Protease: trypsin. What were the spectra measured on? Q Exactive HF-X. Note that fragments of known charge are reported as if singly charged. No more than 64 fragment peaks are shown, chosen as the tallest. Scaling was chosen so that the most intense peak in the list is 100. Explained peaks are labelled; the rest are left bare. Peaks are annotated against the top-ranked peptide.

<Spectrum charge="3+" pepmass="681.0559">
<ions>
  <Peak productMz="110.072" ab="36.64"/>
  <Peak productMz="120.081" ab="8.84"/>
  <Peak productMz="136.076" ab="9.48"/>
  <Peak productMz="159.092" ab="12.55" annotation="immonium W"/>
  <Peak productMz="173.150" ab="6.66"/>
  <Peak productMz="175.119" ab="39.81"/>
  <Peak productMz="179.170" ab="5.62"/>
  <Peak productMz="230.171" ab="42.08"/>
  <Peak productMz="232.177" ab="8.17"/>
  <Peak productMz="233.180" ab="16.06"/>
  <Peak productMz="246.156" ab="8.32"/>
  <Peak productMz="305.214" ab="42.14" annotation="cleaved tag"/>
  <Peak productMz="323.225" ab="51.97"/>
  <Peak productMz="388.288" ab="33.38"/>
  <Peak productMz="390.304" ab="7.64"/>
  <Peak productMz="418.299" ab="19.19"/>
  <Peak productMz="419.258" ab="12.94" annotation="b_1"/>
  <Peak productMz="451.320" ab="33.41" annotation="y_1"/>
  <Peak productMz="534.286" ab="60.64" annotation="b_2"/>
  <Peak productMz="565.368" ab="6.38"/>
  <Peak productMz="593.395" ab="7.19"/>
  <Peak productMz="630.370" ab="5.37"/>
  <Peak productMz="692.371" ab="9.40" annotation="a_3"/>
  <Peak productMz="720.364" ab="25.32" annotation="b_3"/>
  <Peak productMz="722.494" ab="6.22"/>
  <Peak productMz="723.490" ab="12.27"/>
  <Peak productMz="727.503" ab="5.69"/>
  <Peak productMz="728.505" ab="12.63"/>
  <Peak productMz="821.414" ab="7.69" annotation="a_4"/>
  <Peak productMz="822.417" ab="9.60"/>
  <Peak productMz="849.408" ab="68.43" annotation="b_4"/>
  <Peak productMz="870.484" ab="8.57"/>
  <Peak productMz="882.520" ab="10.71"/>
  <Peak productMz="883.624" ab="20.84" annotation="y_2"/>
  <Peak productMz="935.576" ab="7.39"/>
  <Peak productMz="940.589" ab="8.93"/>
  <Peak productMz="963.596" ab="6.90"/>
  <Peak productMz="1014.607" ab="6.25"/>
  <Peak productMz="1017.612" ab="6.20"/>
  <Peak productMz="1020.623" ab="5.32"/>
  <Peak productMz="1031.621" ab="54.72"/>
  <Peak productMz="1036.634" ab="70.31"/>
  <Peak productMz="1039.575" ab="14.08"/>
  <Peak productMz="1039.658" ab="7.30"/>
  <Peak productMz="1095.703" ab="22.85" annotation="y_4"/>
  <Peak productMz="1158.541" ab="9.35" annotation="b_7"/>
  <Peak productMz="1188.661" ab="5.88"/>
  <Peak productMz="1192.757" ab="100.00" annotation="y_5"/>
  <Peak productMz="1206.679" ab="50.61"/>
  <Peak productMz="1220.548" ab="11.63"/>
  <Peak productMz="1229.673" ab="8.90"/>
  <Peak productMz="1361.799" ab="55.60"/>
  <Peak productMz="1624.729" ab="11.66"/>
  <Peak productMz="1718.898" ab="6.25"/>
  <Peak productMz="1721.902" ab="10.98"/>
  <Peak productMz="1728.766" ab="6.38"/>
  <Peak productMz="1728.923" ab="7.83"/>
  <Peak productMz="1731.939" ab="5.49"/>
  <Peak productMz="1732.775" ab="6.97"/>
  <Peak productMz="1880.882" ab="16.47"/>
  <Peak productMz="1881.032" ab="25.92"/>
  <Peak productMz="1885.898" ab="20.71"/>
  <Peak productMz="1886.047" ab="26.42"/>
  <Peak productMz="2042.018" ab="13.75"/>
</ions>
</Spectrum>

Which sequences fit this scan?
1) (tmtpro)-NDWEPPDK(tmtpro)K(tmtpro), 0.99

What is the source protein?
Sorbin and SH3 domain-containing protein 1 (SORBS1, Q9BX66), residues 514 to 522.